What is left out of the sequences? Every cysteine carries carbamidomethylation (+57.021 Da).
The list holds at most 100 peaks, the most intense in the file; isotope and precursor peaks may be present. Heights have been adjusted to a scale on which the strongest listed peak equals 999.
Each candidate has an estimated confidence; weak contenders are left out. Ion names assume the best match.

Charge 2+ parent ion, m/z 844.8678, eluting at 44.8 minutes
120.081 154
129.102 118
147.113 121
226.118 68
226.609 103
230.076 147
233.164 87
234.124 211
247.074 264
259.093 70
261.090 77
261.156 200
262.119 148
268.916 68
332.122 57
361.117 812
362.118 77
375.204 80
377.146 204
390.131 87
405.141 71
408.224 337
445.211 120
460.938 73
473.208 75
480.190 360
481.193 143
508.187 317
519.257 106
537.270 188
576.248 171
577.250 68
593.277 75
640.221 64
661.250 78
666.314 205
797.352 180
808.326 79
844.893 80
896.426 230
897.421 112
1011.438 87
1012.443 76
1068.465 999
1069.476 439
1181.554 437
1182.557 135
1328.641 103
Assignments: 147.113 [y1], 261.156 [y2], 408.224 [y3], 537.270 [y4], 666.314 [y5], 797.352 [y6], 896.426 [y7], 1011.438 [y8], 1068.465 [y9], 1181.554 [y10], 247.074 [b2], 361.117 [b3], 508.187 [b4], 129.102 [y1-H2O], 519.257 [y4-H2O], 480.190 [a4], 230.076 [internal DN], 234.124 [internal NF-CO], 259.093 [internal EE], 261.090 [internal ME], 262.119 [internal NF], 375.204 [internal NFI], 377.146 [internal DNF], 390.131 [internal MEE], 120.081 [immonium F], 362.118 [b3 isotope], 481.193 [a4 isotope], 897.421 [y7 isotope], 1012.443 [y8 isotope], 1069.476 [y9 isotope], 1182.557 [y10 isotope]
Candidate sequences:
1) MDNFIGDVMEEFNK [confident]
PTMs: none | Chemical formula: C73H109N17O25S2 | Calculated mass: 1687.7222 Da | Error: -0.7 ppm | Intensity explained: 83% | Cleavages seen: 12 of 13 | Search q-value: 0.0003 | Neutral mass: 1687.721 Da

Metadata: Cleavage enzyme: trypsin. Acquisition details: instrument Q Exactive HF, fragmentation HCD.